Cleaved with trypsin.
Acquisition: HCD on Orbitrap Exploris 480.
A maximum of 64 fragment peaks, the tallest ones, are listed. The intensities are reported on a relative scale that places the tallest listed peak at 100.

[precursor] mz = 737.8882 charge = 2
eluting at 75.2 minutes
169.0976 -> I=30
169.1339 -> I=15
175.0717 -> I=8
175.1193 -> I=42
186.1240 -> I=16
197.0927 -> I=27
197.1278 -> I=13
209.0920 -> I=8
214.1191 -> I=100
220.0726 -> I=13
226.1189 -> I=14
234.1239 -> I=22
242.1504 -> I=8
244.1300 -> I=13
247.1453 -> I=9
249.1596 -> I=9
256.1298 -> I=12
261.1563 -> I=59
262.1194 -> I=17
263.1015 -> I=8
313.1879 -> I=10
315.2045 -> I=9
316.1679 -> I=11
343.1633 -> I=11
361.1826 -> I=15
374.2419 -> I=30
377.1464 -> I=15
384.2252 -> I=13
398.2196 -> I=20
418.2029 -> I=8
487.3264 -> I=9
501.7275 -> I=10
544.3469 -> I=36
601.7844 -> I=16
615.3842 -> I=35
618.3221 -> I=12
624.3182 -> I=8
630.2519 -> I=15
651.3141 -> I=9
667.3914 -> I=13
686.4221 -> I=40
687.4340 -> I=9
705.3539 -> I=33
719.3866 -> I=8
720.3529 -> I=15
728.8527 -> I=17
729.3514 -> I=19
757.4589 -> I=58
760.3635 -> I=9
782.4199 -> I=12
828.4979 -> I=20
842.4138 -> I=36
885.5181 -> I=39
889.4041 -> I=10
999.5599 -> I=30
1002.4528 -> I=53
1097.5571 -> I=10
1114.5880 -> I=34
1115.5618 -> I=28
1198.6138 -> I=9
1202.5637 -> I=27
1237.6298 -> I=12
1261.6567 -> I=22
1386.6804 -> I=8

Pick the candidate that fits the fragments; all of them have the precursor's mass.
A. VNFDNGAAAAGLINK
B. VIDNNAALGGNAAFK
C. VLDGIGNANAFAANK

A; VNFDNGAAAAGLINK. The counts of b and y ions that match are 13 for A, 0 for B and 1 for C.

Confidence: 99%
Peaks accounted for: 214.1191 = b2; 261.1563 = y2; 757.4589 = y8; 686.4221 = y7; 885.5181 = y10; 544.3469 = y5; 615.3842 = y6; 1114.5880 = y12; 999.5599 = y11; 374.2419 = y3; 197.0927 = b2-NH3; 1261.6567 = y13; 234.1239 = internal NF-CO; 828.4979 = y9; 262.1194 = internal NF; 186.1240 = a2; 630.2519 = b6-NH3; 377.1464 = internal NFD; 244.1300 = y2-NH3; 313.1879 = internal AAGL; 1097.5571 = y12-NH3; 487.3264 = y4; 242.1504 = internal AGL; 263.1015 = internal FD